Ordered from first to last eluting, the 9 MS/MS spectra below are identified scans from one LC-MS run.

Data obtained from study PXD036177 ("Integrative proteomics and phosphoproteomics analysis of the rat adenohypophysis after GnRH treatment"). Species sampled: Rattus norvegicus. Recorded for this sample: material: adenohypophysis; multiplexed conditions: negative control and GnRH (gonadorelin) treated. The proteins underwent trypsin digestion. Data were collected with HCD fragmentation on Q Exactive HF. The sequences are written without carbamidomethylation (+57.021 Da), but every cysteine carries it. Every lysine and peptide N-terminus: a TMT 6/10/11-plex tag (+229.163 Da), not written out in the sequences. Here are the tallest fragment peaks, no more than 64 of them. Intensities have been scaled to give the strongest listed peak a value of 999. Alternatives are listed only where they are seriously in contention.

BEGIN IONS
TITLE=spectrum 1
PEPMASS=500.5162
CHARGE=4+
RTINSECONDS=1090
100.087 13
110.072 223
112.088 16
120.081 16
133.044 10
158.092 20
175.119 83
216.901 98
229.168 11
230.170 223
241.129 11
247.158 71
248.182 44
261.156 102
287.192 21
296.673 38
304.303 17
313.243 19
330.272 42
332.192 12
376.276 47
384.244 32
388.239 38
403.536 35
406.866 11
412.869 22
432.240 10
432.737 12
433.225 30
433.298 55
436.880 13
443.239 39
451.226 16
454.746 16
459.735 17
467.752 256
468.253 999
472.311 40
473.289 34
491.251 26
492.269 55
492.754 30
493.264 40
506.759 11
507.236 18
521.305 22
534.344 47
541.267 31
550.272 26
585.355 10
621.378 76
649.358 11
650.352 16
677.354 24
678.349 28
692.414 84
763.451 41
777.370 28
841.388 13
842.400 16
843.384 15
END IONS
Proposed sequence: GPHAASDFSHAASTGK
Reliability: very high
Modifications: only the fixed ones
Formula: C81[13C]8H137N23[15N]2O27
Precursor mass error: +1.6 ppm
Source protein: Melanoma-associated antigen D1 (Maged1, Q9ES73)
Precursor neutral mass: 1998.036 Da
What each peak is:
110.072 Imm-H
120.081 Imm-F
230.170 whole tag
261.156 b3²⁺
287.192 b1
296.673 b4²⁺
332.192 b5²⁺
376.276 y1
384.244 b2
412.869 b10³⁺
433.225 b7²⁺
433.298 y2
506.759 b8²⁺
521.305 b3
534.344 y3
541.267 b9-H2O²⁺
550.272 b9²⁺
621.378 y4
692.414 y5
763.451 y6

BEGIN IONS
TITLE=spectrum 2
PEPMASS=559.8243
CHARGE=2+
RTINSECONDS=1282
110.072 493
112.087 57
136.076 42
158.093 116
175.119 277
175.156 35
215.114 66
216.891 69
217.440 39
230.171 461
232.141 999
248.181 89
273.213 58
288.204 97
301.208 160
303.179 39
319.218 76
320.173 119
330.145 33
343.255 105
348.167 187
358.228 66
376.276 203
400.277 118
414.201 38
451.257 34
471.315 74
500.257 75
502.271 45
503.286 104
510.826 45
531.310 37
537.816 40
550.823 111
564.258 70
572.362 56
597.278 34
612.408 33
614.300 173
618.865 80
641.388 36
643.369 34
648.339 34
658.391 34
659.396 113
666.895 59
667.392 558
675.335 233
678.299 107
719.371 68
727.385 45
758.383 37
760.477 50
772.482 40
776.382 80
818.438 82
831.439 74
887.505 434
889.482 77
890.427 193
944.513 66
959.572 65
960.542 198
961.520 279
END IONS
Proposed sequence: AVATSLDGR
Reliability: very high
Modifications: only the fixed ones
Formula: C44[13C]4H84N13[15N]O16
Precursor mass error: +4.1 ppm
Precursor neutral mass: 1117.634 Da
What each peak is:
112.087 Imm-R-NH3
158.093 y1-NH3
175.119 y1
215.114 y2-NH3
230.171 whole tag
232.141 y2
273.213 a1
301.208 b1
330.145 y3-NH3
400.277 b2
471.315 b3
550.823 parent-H2O²⁺
572.362 b4
641.388 b5-H2O
659.396 b5
719.371 y7
772.482 b6
818.438 y8
887.505 b7

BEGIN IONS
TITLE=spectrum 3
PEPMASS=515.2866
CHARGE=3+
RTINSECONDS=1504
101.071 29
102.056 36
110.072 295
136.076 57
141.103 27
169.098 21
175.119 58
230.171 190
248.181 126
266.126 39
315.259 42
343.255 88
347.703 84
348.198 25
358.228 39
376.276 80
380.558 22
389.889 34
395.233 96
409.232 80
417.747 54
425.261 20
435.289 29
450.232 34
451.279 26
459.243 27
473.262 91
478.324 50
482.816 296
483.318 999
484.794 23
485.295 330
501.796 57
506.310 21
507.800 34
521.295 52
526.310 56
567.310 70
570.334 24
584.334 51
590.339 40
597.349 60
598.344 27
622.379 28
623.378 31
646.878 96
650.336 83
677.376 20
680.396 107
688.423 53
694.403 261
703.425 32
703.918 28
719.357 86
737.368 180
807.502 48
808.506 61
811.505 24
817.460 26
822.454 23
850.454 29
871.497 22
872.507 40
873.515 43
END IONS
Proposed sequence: QYESLPATHIR
Reliability: very high
Modifications: only the fixed ones
Formula: C66[13C]4H111N18[15N]O20
Precursor mass error: +1.4 ppm
Source protein: Metastasis associated 1 family, member 3 (Mta3, A0A0G2JTK6)
Precursor neutral mass: 1542.838 Da
What each peak is:
101.071 Imm-Q
102.056 Imm-E
110.072 Imm-H
136.076 Imm-Y
175.119 y1
230.171 whole tag
347.703 y6²⁺
358.228 b1
425.261 y3
521.295 b2
526.310 y4
597.349 y5
650.336 b3
677.376 y6-NH3
694.403 y6
719.357 b4-H2O
737.368 b4
822.454 a5
850.454 b5

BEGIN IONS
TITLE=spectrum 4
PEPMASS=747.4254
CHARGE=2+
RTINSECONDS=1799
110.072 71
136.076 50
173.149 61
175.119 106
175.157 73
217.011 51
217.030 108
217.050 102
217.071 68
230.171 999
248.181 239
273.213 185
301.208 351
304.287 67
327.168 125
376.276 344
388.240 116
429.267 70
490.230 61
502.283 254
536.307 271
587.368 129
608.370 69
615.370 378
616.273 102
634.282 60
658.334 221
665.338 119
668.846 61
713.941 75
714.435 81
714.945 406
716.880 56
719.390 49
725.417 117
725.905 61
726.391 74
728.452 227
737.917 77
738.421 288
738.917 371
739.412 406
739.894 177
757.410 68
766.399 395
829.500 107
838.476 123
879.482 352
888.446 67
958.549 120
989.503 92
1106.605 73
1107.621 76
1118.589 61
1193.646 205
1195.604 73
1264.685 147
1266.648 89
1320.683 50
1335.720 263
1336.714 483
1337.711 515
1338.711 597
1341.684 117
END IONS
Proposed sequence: ASNIITECK
Reliability: very high
Modifications: only the fixed ones
Formula: C58[13C]8H114N14[15N]2O20S
Precursor mass error: +2.5 ppm
Source protein: Serine/threonine-protein kinase MRCK alpha (Cdc42bpa, O54874)
Precursor neutral mass: 1492.836 Da
What each peak is:
230.171 whole tag
273.213 a1
301.208 b1
376.276 y1
388.240 b2
502.283 b3
536.307 y2
615.370 b4
728.452 b5
738.421 parent-H2O²⁺
738.917 parent-NH3²⁺
739.412 parent-NH3²⁺ 13C
766.399 y4
829.500 b6
879.482 y5
958.549 b7
1106.605 y7
1193.646 y8
Probable co-eluting peptide: AQNDVMTMK (2+, m/z 748.41): b2 429.267, b4 658.334, b5 757.410, y5 838.476, b6 888.446, y8 1195.604

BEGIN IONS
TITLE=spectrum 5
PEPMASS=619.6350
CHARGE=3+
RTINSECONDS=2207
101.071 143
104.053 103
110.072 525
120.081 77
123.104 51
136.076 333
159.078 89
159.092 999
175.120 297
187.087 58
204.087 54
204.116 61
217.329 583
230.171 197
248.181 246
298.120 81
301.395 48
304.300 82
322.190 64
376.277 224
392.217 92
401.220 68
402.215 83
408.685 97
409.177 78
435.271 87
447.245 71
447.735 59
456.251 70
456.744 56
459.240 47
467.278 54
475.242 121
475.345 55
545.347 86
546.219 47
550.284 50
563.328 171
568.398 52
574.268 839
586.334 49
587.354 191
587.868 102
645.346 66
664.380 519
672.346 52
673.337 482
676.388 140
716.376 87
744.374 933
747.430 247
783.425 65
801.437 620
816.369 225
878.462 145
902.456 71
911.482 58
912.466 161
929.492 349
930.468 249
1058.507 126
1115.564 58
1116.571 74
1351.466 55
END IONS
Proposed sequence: LTTMAMYPEDHYR
Reliability: very high
Modifications: only the fixed ones
Formula: C79[13C]4H126N19[15N]O24S2
Precursor mass error: +1.7 ppm
Source protein: Ras homolog gene family member T1 (Rhot1, A0A0G2K777)
Precursor neutral mass: 1855.883 Da
What each peak is:
104.053 Imm-M
110.072 Imm-H
136.076 Imm-Y
175.120 y1
230.171 whole tag
408.685 y6²⁺
475.242 y3
545.347 b3
676.388 b4
747.430 b5
816.369 y6
878.462 b6
Probable co-eluting peptide: GDGDVAWQHTQLFR (3+, m/z 620.32): y2 322.190, y3 435.271, b3 459.240, y4 563.328, b4 574.268, y5 664.380, b5 673.337, b6 744.374, y6 801.437, y7 929.492, b8 1058.507

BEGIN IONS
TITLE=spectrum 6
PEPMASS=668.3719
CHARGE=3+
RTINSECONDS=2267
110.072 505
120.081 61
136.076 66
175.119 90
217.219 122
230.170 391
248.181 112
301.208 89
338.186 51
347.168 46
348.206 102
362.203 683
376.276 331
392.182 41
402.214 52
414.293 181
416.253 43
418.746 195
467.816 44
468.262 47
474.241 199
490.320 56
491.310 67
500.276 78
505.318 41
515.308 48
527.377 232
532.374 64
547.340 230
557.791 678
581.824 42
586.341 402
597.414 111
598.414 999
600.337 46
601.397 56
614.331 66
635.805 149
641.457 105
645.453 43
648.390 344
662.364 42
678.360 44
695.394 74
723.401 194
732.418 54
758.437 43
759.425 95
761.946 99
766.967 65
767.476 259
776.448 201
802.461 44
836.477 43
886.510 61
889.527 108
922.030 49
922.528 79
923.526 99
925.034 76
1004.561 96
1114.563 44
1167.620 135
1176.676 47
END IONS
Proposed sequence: GDIAHIYDIQTGNK
Reliability: very high
Modifications: only the fixed ones
Formula: C83[13C]8H145N21[15N]2O27
Precursor mass error: +2.5 ppm
Precursor neutral mass: 2002.094 Da
What each peak is:
110.072 Imm-H
136.076 Imm-Y
230.170 whole tag
362.203 b5²⁺
376.276 y1
392.182 internal IYD
402.214 b2
418.746 b6²⁺
490.320 y2
500.276 b7²⁺
515.308 b3
547.340 y3
557.791 b8²⁺
586.341 b4
614.331 b9²⁺
648.390 y4
662.364 parent-H2O³⁺
678.360 b10²⁺
723.401 b5
758.437 y5-H2O
759.425 y5-NH3
776.448 y5
836.477 b6
889.527 y6
1004.561 y7
1114.563 b8
1167.620 y8

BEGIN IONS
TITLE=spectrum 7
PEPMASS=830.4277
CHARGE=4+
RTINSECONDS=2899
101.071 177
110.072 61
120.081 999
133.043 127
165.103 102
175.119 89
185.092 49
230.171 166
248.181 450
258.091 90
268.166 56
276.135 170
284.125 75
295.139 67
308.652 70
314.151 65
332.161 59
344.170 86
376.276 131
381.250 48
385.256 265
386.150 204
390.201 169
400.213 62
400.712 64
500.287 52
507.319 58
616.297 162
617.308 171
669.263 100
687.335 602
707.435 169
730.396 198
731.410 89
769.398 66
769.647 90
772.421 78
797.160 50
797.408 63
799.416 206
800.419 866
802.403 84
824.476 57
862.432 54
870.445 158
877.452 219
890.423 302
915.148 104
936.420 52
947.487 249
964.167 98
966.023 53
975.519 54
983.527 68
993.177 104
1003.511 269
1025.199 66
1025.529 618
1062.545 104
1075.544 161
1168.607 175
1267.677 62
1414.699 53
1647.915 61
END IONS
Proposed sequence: DSQGLCIPCQPGEPGLLVGQINQQDPLR
Reliability: high
Modifications: only the fixed ones
Formula: C138[13C]4H233N40[15N]O46S2
Precursor mass error: +3.5 ppm
Source protein: Long-chain fatty acid transport protein 1 (Slc27a1, P97849)
Precursor neutral mass: 3317.682 Da
What each peak is:
101.071 Imm-Q
133.043 Imm-C(cam)
175.119 y1
230.171 whole tag
385.256 y3
500.287 y4
617.308 b4
730.396 b5
862.432 a6
870.445 y7
890.423 b6
966.023 y18²⁺
975.519 a7
983.527 y8
1003.511 b7
1168.607 y10
1267.677 y11
1647.915 y15

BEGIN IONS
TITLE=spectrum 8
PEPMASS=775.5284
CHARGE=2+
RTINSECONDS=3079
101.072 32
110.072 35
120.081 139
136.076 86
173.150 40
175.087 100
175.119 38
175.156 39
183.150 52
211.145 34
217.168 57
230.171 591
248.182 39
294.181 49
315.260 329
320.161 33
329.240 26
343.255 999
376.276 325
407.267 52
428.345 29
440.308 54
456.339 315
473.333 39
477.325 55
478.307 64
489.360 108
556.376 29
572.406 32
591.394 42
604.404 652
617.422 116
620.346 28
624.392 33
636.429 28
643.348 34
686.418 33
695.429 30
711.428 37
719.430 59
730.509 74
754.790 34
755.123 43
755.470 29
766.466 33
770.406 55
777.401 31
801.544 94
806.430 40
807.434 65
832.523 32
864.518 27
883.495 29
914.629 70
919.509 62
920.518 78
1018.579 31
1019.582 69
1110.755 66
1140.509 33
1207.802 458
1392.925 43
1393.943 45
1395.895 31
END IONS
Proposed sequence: LPPVLAIQLK
Reliability: very high
Modifications: only the fixed ones
Formula: C69[13C]8H134N14[15N]2O16
Precursor mass error: +3.2 ppm
Source protein: ubiquitinyl hydrolase 1 (Usp9x, A0A0G2K2C7)
Precursor neutral mass: 1549.042 Da
What each peak is:
101.072 Imm-Q
230.171 whole tag
294.181 internal PPV
315.260 a1
343.255 b1
376.276 y1
407.267 internal PPVL
440.308 b2
478.307 internal PPVLA
489.360 y2
604.404 y9²⁺
617.422 y3
636.429 b4
730.509 y4
801.544 y5
914.629 y6
1110.755 y8
1207.802 y9

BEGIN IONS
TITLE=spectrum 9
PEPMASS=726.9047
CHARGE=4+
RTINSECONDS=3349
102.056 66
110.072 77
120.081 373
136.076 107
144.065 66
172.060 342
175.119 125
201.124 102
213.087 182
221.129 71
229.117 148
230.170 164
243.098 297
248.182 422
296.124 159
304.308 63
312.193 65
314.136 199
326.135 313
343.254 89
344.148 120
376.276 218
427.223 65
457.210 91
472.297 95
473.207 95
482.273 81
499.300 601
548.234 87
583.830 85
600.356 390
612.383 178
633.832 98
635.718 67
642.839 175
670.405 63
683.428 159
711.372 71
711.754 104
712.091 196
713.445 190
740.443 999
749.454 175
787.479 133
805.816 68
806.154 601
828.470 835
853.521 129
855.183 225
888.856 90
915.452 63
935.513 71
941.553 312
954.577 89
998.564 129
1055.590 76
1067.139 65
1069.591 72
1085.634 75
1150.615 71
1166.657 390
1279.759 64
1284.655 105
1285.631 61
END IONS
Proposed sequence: LEQLDLGGNDLEVLPDTLGALPNLR
Reliability: very high
Modifications: only the fixed ones
Formula: C125[13C]4H215N32[15N]O42
Precursor mass error: +3.1 ppm
Precursor neutral mass: 2903.590 Da
What each peak is:
102.056 Imm-E
175.119 y1
201.124 internal LD-CO
213.087 internal PD
229.117 internal LD
230.170 whole tag
296.124 internal PDT-H2O
314.136 internal PDT
343.254 b1
427.223 internal LPDT
472.297 b2
482.273 y4-NH3
499.300 y4
583.830 y11²⁺
600.356 b3
612.383 y5
683.428 y6
713.445 b4
740.443 y7
828.470 b5
853.521 y8
941.553 b6
954.577 y9
998.564 b7
1055.590 b8
1069.591 y10
1166.657 y11
1279.759 y12
1284.655 b10